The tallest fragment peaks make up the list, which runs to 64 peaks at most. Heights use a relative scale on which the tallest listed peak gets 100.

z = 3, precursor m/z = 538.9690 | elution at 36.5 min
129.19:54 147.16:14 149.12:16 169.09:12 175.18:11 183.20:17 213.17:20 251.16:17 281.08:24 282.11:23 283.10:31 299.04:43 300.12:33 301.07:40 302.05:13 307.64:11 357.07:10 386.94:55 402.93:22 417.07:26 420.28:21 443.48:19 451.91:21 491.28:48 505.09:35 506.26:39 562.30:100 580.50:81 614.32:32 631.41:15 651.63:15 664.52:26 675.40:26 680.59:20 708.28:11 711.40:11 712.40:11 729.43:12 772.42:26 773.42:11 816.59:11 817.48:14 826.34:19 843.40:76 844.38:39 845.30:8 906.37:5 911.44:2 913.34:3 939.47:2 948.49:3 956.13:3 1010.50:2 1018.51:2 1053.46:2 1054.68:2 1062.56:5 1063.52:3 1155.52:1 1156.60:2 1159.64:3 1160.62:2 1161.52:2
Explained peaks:
ion	m/z
y1	175.18
y4	420.28
y5	491.28
y6	562.30
y7	675.40
y8²⁺	386.94
b7	729.43
b8	843.40
b7-H2O	711.40
y8 or y15²⁺	772.42
b8 isotope	844.38
Sequence: ARVTTLSNPLAASASR - 0.90
Formula: C67H119N23O23
Calculated mass: 1613.8849 Da
Mass error: +0.2 ppm
Share of listed intensity explained: 33%
Backbone bonds with an ion: 7 of 15
Species: Mus musculus
Observed mass: 1613.885 Da

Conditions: Source species: Mus musculus. Sample conditions: strain: Swiss; material: brain synaptic membrane fraction; time: postnatal day 15; extract: immunoprecipitation, on-bead tryptic digest. Proteolysis: trypsin. Instrument used: Orbitrap Fusion Lumos. Fragmentation used: HCD. The fragment scans are low resolution (about ±0.5 m/z).